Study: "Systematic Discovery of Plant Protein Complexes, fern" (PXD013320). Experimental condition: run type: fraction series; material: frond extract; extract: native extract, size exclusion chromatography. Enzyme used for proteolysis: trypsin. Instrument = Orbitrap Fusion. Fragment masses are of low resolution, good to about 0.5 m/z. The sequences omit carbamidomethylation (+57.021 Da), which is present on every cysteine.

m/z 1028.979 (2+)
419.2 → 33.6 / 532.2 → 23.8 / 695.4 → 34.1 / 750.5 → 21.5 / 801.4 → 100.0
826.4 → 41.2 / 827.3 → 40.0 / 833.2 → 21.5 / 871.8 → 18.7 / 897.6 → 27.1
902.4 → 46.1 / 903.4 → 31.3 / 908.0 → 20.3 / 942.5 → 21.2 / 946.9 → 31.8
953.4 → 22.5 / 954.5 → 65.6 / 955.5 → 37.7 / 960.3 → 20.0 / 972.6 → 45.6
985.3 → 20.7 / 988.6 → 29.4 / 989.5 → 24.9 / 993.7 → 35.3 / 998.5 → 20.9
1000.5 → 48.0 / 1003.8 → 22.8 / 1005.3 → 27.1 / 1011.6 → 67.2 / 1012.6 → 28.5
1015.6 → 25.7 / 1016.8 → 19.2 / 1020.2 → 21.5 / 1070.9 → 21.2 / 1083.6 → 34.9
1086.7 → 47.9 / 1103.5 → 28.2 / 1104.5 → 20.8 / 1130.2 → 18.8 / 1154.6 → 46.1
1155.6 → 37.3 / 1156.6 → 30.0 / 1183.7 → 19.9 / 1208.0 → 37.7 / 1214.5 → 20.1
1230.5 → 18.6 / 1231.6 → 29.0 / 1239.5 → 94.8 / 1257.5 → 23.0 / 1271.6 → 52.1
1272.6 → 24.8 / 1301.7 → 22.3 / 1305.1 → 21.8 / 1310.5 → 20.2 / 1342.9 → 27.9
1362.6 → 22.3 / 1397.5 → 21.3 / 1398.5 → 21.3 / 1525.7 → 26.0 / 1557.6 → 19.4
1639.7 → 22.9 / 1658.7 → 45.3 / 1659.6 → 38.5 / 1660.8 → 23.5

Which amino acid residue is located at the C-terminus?
Arginine, i.e. R.

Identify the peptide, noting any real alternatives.
LEGVTCNEAEGAMYLFPR
Certainty: 99%
Other possibilities: none close

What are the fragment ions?
y3	419.2
y4	532.2
y5	695.4
y6	826.4
y7	897.6
y16(2+)	908.0
y8	954.5
y8+i	955.5
y17(2+)	972.6
precursor-H2O(2+)	1020.2
y9	1083.6
b10	1103.5
b10+i	1104.5
y10	1154.6
y10+i	1155.6
b12-NH3	1214.5
b12	1231.6
b13	1362.6
y12	1397.5
y12+i	1398.5
b14	1525.7
y13	1557.6
y14	1658.7
y14+i	1659.6

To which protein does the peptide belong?
alanine transaminase (KP509_06G011200, A0A8T2ULT8), residues 451 to 468.

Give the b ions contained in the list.
b10, b12, b13 and b14.

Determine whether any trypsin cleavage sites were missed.
Missed cleavages: none.

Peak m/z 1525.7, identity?
m/z: 1525.7 | Ion: b14 | Description: the first 14 residues (LEGVTCNEAEGAMY), charge 1+